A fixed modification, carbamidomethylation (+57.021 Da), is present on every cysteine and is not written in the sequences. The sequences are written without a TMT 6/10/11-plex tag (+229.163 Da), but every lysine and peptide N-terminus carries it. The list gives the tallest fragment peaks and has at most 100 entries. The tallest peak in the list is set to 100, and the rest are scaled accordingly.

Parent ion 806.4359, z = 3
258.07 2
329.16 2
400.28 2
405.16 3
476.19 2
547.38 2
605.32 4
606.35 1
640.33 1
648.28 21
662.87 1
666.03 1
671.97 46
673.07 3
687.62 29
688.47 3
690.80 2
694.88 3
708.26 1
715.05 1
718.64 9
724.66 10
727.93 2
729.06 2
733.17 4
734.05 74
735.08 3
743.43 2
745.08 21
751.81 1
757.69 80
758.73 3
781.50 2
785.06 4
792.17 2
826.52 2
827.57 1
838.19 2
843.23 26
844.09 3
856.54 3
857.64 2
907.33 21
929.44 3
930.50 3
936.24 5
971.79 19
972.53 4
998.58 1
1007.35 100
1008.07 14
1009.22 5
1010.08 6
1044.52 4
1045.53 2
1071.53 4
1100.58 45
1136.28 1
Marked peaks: 405.16 [y3], 605.32 [y5], 606.35 [y5 isotope], 687.62 [b8++], 733.17 [y6], 743.43 [b5], 745.08 [b9++], 781.50 [y11++], 838.19 [y12++], 843.23 [b11++], 856.54 [b6], 907.33 [b12++], 929.44 [y8], 930.50 [y8 isotope], 936.24 [y14++], 971.79 [b13++], 1007.35 [b14++], 1044.52 [y9], 1045.53 [y9 isotope], 1100.58 [b15++]
Leading candidate: GIFPVLCKDPVQEAWAE
Reliability: high
Modifications: only the fixed ones
Calculated mass: 2416.2866 Da
Share of listed intensity explained: 48%
Bonds covered: 10 of 16
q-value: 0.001
Organism: Homo sapiens
Termini: one end was not made by the enzyme
Order taken from the database: G1-F3, P4-V5, C7-K8, P10-V11, A16-E17

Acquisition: The sample was prepared from Homo sapiens. Experimental condition: fraction: 2. Proteins were subjected to digestion with trypsin. Measured on Orbitrap Fusion Lumos (CID). Fragment tolerance: 0.5 m/z.